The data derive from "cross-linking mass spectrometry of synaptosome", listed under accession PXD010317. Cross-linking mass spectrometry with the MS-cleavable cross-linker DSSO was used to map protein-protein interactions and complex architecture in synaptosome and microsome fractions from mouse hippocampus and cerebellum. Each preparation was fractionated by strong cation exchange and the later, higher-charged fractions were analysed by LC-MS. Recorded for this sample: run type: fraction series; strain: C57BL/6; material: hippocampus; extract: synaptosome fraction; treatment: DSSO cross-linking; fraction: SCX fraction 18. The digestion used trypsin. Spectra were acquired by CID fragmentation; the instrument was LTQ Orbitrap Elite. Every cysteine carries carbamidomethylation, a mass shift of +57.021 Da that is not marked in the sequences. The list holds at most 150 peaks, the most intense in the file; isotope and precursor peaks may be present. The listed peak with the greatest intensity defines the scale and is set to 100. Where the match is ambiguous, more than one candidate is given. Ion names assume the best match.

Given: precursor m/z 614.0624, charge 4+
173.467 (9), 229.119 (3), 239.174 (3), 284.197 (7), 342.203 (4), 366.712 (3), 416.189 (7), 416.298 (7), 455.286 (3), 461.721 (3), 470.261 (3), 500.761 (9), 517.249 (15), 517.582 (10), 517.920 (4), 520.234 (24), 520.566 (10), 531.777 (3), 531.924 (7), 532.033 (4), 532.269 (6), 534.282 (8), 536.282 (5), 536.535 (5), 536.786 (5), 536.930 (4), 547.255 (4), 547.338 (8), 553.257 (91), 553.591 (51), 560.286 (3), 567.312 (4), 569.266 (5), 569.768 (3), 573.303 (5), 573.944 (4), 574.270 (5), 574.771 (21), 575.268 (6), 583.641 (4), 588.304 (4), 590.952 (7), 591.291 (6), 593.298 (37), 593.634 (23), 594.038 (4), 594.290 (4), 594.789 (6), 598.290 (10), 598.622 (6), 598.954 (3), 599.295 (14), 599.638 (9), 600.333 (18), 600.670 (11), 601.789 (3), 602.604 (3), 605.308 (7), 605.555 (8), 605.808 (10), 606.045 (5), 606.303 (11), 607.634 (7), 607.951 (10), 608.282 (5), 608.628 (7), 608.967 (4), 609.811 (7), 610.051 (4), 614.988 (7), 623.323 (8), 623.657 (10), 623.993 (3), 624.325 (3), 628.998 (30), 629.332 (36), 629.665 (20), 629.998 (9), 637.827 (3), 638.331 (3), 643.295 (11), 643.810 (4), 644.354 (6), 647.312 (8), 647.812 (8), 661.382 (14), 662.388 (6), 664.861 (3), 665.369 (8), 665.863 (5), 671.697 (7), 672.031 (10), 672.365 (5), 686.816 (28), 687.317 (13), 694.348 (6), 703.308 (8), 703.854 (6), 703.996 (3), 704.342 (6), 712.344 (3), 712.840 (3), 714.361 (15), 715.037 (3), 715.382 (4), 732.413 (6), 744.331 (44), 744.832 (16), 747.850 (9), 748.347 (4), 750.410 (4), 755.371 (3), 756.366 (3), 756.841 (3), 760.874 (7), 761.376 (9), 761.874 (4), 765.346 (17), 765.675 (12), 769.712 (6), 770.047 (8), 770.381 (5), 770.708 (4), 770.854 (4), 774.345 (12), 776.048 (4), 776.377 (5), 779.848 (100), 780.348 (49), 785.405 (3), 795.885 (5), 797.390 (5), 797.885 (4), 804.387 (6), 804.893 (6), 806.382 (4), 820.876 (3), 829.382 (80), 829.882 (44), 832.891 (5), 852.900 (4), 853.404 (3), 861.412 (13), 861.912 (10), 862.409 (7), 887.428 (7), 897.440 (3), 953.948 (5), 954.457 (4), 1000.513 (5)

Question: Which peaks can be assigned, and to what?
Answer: 416.298 y3, 547.338 y4, 661.382 y5, 732.413 y6, 366.712 y6(2+), 637.827 y11(2+), 628.998 y16(3+), 671.697 y17(3+), 536.282 y18(4+), 647.312 b11(2+), 703.854 b12(2+), 760.874 b13(2+), 804.387 b14(2+), 861.412 b15(2+), 598.290 b16(3+), 953.948 b17(2+), 769.712 b20(3+), 644.354 y5-NH3, 795.885 b14-NH3(2+), 852.900 b15-NH3(2+), 609.811 precursor-NH3(4+), 536.535 y18(4+) M+1, 536.786 y18(4+) M+2, 598.622 b16(3+) M+1, 598.954 b16(3+) M+2, 629.332 y16(3+) M+1, 629.665 y16(3+) M+2, 629.998 y16(3+) M+3, 638.331 y11(2+) M+1, 647.812 b11(2+) M+1, 662.388 y5 M+1, 672.031 y17(3+) M+1, 672.365 y17(3+) M+2, 761.376 b13(2+) M+1, 761.874 b13(2+) M+2, 770.047 b20(3+) M+1, 770.381 b20(3+) M+2, 804.893 b14(2+) M+1, 853.404 b15-NH3(2+) M+1, 861.912 b15(2+) M+1, 862.409 b15(2+) M+2, 954.457 b17(2+) M+1

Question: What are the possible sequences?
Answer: [Gln->pyro-Glu]-QAEEKPQRTQNINSNANMLRK
Est. probability: 99%